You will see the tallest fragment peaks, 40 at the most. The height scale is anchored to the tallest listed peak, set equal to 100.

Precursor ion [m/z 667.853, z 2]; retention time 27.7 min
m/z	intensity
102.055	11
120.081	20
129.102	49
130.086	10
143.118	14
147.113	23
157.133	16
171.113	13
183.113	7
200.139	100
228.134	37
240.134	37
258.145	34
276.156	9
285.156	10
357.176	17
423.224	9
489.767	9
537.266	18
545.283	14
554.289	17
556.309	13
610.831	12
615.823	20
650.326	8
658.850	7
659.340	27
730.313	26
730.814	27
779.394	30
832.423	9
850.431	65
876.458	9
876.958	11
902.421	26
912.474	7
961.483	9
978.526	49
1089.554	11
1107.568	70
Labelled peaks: 200.14 = a(2)+ | 1107.57 = y(9)+ | 850.43 = y(7)+ | 129.10 = y(1)-H2O+ | 978.53 = y(8)+ | 228.13 = b(2)+ | 258.15 = y(2)-H2O+ | 779.39 = y(6)+ | 659.34 = precursor-NH3++ | 147.11 = y(1)+ | 120.08 = imm. F | 537.27 = y(4)+ | 357.18 = b(3)+ | 554.29 = y(9)++ | 545.28 = y(9)-H2O++ | 556.31 = b(5)+ | 610.83 = y(10)++ | 1089.55 = y(9)-H2O+ | 102.06 = imm. E | 130.09 = y(1)-NH3+ | 832.42 = y(7)-H2O+ | 276.16 = y(2)+ | 423.22 = y(3)+ | 489.77 = y(8)++ | 658.85 = precursor-H2O++ | 912.47 = b(8)+
Sequences that fit:
  NIEKALENFEK | firm, 99%
Modified residues: none
Calculated monoisotopic mass: 1333.6878 Da
Share of listed intensity explained: 74%
Bond coverage: 9 of 10
Source protein: TPR repeat-containing protein (Amuc_0316, B2UMV2)
Residues: 96-106
Measured neutral mass: 1333.691 Da
Order not fixed by the main ion series: L6-E7

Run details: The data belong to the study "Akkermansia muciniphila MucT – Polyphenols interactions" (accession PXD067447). Organism of origin: Akkermansia muciniphila ATCC BAA-835. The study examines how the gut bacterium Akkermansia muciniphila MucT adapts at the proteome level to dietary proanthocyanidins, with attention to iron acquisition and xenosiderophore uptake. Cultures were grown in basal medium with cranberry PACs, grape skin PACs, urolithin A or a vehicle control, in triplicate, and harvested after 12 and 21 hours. Conditions of this sample: strain: MucT (ATCC BAA-835); material: cells; medium: basal medium; treatment: vehicle control; time: 12 h. The proteins were cleaved with trypsin. The instrument in this experiment was Orbitrap Exploris 480; ions were fragmented by HCD.